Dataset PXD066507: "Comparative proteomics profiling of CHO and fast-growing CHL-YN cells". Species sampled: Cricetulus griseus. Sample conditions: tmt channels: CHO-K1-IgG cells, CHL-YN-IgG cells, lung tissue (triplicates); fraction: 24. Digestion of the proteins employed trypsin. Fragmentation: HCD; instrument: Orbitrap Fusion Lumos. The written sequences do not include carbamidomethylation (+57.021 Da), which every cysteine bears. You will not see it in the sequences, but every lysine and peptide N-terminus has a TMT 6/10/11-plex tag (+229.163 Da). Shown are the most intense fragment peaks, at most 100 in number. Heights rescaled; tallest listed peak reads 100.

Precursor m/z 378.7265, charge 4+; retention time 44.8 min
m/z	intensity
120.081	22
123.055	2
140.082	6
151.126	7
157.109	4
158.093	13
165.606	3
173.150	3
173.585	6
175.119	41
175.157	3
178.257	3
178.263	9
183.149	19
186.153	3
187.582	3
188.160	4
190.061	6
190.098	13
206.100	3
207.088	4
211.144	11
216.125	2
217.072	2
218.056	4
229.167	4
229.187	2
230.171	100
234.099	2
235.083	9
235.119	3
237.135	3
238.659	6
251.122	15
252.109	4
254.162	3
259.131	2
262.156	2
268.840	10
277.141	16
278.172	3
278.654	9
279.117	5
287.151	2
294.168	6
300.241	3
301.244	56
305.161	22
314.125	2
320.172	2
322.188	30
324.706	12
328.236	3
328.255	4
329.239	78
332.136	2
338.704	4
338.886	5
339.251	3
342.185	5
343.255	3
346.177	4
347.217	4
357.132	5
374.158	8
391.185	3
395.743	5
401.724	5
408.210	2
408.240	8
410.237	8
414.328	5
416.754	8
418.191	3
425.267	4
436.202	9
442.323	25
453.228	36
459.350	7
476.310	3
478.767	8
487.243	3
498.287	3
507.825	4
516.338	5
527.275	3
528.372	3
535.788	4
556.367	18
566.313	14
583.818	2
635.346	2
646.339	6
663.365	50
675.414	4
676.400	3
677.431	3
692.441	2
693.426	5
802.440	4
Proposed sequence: VLNHRPIMFR (confident, 99%)
Monoisotopic mass: 1510.8758 Da | Precursor mass error: +0.7 ppm | Intensity explained: 72% | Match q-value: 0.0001 | Residues whose order the peaks leave open: none
Annotated peaks:
mz,ion
175.119,y1+ +R
322.188,y2+ +F
453.228,y3+ +M
566.313,y4+ +I
663.365,y5+ +P
410.237,y6++ +R
478.767,y7++ +H
535.788,y8++ +N
329.239,b1+ +V
442.323,b2+ +L
556.367,b3+ +N
693.426,b4+ +H
347.217,b4++
425.267,b5++ +R
157.109,y1-H2O+
158.093,y1-NH3+
305.161,y2-NH3+
436.202,y3-NH3+
646.339,y5-NH3+
802.440,y6-NH3+
401.724,y6-NH3++
527.275,y8-NH3++
583.818,y9-NH3++
675.414,b4-H2O+
676.400,b4-NH3+
338.704,b4-NH3++
416.754,b5-NH3++
301.244,a1+
414.328,a2+
528.372,a3+
183.149,internal PI-CO
211.144,internal PI
251.122,internal MF-CO
252.109,internal NH
254.162,internal RP
279.117,internal MF
294.168,internal HR
342.185,internal PIM
408.210,internal NHR
498.287,internal RPIM
120.081,immonium F
230.171,intact tag